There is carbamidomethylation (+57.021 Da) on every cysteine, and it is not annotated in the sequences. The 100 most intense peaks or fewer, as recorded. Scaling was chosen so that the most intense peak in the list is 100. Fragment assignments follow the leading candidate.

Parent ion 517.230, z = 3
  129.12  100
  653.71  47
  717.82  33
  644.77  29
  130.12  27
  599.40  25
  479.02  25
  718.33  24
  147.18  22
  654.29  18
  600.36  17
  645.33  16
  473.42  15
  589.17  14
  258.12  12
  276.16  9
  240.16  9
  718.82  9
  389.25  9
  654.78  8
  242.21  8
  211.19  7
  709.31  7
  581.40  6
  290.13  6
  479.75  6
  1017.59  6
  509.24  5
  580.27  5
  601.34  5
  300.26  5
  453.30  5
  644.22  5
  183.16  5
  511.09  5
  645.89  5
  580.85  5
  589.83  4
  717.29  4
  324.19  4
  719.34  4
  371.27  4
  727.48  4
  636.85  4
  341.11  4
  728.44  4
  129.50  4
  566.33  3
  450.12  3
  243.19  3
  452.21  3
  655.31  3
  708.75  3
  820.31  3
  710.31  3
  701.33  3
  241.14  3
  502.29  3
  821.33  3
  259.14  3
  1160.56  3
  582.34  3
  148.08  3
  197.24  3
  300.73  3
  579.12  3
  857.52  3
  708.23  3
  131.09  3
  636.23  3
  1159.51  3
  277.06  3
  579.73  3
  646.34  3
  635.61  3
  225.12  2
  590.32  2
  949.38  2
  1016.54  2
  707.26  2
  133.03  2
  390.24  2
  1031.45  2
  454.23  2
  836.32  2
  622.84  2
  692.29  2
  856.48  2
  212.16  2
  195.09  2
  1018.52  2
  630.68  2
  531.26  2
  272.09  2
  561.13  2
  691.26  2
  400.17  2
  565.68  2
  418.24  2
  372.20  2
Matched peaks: y11^2 = 653.71 | y3 = 389.25 | y3-H2O = 371.27 | y10 = 1159.51 | y3 M+1 = 390.24 | y9 = 1031.45
Best match: QDM[+15.9949]QEAQGEQKEL, probable
PTMs: oxidation on M3
Calculated monoisotopic mass: 1548.6726 Da
Intensity explained: 9%
Bond coverage: 4 of 12
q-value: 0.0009
Termini: one end was not made by the enzyme
Order not fixed by the main ion series: Q1-D2, E5-Q10, K11-L13

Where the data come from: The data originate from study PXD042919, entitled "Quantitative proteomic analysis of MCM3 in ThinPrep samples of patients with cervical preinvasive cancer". This one is from Homo sapiens. Conditions of this sample: material: cervical cytology cells (ThinPrep liquid-based sample); method: Orbitrap Fusion Lumos, DDA. Peptides were generated by digestion with trypsin. The fragment scans are low resolution (about ±0.5 m/z).